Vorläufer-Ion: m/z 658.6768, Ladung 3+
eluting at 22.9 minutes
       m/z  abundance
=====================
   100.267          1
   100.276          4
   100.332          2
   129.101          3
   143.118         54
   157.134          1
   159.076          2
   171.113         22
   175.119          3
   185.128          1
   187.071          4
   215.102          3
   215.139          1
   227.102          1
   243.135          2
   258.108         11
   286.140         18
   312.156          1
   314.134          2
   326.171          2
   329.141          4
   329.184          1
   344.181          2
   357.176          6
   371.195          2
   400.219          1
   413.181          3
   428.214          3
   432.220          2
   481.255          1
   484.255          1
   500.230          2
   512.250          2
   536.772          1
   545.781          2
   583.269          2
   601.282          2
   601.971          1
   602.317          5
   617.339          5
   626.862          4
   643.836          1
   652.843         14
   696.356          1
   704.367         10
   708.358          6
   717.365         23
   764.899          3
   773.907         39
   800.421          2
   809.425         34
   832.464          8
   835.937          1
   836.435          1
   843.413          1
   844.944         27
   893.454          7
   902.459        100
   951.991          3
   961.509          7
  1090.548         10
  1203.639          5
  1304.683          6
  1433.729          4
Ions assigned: {"y1 +R": 175.119, "y3 +QE": 432.220, "y5 +GK": 617.339, "y6 +S": 704.367, "y7 +K": 832.464, "y8 +E": 961.509, "y8^2+": 481.255, "y9 +E": 1090.548, "y9^2+": 545.781, "y10 +L": 1203.639, "y10^2+": 602.317, "y11 +T": 1304.683, "y11^2+": 652.843, "y12 +E": 1433.729, "y12^2+": 717.365, "y13^2+ +L": 773.907, "y14^2+ +A": 809.425, "y15^2+ +A": 844.944, "y16^2+ +D": 902.459, "y16^3+": 601.971, "y17^2+ +V": 951.991, "b2 +AV": 171.113, "b3 +D": 286.140, "b4 +A": 357.176, "b5 +A": 428.214, "b16^2+": 835.937, "y9-H2O^2+": 536.772, "y11-H2O^2+": 643.836, "y12-H2O^2+": 708.358, "y13-H2O^2+": 764.899, "y14-H2O^2+": 800.421, "y15-NH3^2+": 836.435, "y16-H2O^2+": 893.454, "a2": 143.118, "a4": 329.184, "a5": 400.219, "int. AL-CO": 157.134, "int. DA-CO": 159.076, "int. AL": 185.128, "int. DA": 187.071, "int. VD": 215.102, "int. TL": 215.139, "int. LE": 243.135, "int. QE": 258.108, "int. LET-H2O": 326.171, "int. LET": 344.181, "int. DAAL": 371.195}
Top candidate: AVDAALETLEEKSGKQER
Probability correct: 0.99
Other contenders: -
Modifications: none
Elemental formula: C82H140N24O32
Error: +1.0 ppm
Explained intensity: 93%
Cleavages seen: 16 of 17
From protein: Chromosome partition protein Smc (Amuc_0706, B2UQ08)
Location: 210-227
Species: Akkermansia muciniphila
Measured neutral mass: 1973.009 Da
Order not fixed by the main ion series: G14-K15

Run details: The biological source of the sample is Akkermansia muciniphila ATCC BAA-835. The enzyme used for digestion was trypsin. Mass spectrometer Orbitrap Exploris 480, fragmentation HCD.